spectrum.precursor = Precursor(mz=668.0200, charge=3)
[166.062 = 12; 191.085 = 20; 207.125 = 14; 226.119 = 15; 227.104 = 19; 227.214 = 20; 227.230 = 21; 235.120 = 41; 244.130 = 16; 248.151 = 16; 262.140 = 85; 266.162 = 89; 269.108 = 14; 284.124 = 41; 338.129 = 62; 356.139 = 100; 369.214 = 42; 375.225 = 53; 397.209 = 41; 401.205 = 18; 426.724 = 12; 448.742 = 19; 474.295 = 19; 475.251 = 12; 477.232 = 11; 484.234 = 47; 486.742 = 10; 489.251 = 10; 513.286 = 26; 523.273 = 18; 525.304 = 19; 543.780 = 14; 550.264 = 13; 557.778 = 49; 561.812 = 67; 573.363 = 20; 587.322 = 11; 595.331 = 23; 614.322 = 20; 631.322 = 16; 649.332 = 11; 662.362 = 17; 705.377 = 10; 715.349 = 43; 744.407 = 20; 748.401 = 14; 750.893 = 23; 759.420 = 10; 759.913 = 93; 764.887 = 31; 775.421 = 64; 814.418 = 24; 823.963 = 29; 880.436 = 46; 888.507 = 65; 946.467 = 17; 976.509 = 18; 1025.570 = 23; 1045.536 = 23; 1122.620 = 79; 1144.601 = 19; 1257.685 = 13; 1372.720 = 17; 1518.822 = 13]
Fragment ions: 262.140 [y2] | 375.225 [y3] | 474.295 [y4] | 573.363 [y5] | 775.421 [y7] | 888.507 [y8] | 1025.570 [y9] | 513.286 [y9^2] | 1122.620 [y10] | 561.812 [y10^2] | 1518.822 [y14] | 759.913 [y14^2] | 823.963 [y15^2] | 595.331 [y16^3] | 356.139 [b3] | 484.234 [b4] | 880.436 [b8] | 489.251 [b9^2] | 557.778 [b10^2] | 614.322 [b11^2] | 715.349 [b13^2] | 764.887 [b14^2] | 814.418 [b15^2] | 244.130 [y2-H2O] | 338.129 [b3-H2O] | 191.085 [a2] | 207.125 [int. PH-CO] | 227.104 [int. PE] | 235.120 [int. PH] | 266.162 [int. HK] | 269.108 [int. MH] | 284.124 [int. PEG] | 397.209 [int. PEGL] | 401.205 [int. SDVV] | 550.264 [int. PHISD] | 631.322 [int. PEGLPH] | 649.332 [int. PHISDV]
What it could be:
* SMHKPEGLPHISDVVLDK (0.99)
Molecular formula: C88H144N24O27S
Calculated monoisotopic mass: 2001.0353 Da
Cleavages seen: 11 of 17
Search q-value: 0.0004

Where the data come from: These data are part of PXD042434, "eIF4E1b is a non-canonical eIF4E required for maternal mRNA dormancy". The sample was prepared from Danio rerio. Proteins were cut into peptides with trypsin. MS2 fragmentation method: HCD.